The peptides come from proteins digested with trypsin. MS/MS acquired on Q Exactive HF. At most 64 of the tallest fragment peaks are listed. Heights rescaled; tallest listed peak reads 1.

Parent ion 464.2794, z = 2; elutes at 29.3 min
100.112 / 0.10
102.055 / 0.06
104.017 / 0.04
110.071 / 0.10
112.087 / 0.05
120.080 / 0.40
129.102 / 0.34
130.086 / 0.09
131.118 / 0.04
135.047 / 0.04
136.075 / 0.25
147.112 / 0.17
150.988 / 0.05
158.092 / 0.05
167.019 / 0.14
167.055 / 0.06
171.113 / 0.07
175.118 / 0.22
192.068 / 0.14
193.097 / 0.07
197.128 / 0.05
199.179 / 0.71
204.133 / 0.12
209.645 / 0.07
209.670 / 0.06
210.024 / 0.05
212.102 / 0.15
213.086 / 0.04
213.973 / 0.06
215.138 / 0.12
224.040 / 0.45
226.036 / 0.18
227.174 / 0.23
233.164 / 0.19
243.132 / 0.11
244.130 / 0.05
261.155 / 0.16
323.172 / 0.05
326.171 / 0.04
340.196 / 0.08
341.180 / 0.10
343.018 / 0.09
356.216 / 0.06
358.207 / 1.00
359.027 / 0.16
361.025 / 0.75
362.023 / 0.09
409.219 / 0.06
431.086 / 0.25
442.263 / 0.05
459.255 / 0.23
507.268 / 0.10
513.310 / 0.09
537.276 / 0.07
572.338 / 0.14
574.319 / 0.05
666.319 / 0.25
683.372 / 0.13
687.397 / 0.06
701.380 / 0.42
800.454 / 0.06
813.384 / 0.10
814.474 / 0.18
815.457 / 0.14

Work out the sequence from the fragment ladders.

The uncharged mass of the precursor at m/z 464.2794 (2+) is 926.544 Da.

Reading the y ions from the C-terminus, with water plus a proton (19.018) as the start:
y1 147.112: +128.094 = K
y2 261.155: +114.043 = N
y3 358.207: +97.052 = P
y4 459.255: +101.048 = T
y5 572.338: +113.083 = L/I
y6 701.380: +129.042 = E
y7 814.474: +113.094 = L/I
Step from the last y ion to MH+: 113.08 = L/I

Here is the b series, read from the N-terminus and starting from a proton (1.007):
b2 227.174: +226.167 = maybe L/I + L/I
b3 356.216: +129.042 = E

The peptide in the match is ILEITPNK, at 926.544 Da by calculation. The masses do not tell L from I, so that choice is not read from the ladders.

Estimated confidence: 99%
Identified fragments: 102.055 (immonium E), 129.102 (y1-H2O+), 130.086 (y1-NH3+), 147.112 (y1+), 199.179 (a2+), 227.174 (b2+), 244.130 (y2-NH3+), 261.155 (y2+), 340.196 (y3-H2O+), 341.180 (y3-NH3+), 356.216 (b3+), 358.207 (y3+), 459.255 (y4+), 572.338 (y5+), 683.372 (y6-H2O+), 701.380 (y6+), 814.474 (y7+)